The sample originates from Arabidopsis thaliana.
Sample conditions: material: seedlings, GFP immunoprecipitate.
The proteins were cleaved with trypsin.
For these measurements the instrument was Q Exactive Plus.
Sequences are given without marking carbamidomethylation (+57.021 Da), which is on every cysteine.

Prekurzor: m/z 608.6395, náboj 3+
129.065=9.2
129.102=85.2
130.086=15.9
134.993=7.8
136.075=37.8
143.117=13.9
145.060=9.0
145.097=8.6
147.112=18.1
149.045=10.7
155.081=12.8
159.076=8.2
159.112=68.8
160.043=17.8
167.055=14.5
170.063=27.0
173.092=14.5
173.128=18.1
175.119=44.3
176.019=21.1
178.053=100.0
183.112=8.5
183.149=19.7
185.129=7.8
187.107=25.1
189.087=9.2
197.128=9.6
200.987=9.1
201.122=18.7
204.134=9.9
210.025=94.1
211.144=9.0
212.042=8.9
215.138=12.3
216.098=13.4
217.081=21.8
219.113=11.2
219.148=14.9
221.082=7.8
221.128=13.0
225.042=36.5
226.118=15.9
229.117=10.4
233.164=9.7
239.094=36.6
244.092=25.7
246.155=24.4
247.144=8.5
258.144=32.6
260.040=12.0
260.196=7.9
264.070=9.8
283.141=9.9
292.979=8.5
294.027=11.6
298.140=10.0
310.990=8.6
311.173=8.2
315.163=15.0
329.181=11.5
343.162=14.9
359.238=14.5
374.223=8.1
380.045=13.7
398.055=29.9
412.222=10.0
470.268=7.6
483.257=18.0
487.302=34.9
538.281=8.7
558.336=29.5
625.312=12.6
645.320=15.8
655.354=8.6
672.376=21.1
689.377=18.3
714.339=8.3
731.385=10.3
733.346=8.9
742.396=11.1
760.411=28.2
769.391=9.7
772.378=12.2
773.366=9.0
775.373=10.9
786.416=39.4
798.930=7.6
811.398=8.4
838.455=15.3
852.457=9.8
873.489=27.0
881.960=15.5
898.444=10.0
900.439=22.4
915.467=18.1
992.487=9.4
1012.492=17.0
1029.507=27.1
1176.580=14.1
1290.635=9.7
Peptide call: SGIATAFFNENNAQLAR
Assignment confidence: almost certain
Calculated mass: 1822.8962 Da
Intensity explained: 23%
Backbone bonds with an ion: 13 of 16
Order taken from the database: S1-G2, T5-F7
Peak labels: {"175.119": "y1+", "786.416": "y7+", "487.302": "y4+", "258.144": "b3+", "558.336": "y5+", "1029.507": "y9+", "246.155": "y2+", "672.376": "y6+", "915.467": "y8+", "483.257": "b6-H2O+", "1012.492": "y9-NH3+", "359.238": "y3+", "1176.580": "y10+", "329.181": "b4+", "775.373": "y14-NH3++", "412.222": "b5-H2O+", "898.444": "y8-NH3+", "769.391": "y7-NH3+", "145.060": "b2+", "655.354": "y6-NH3+", "311.173": "b4-H2O+", "470.268": "y4-NH3+"}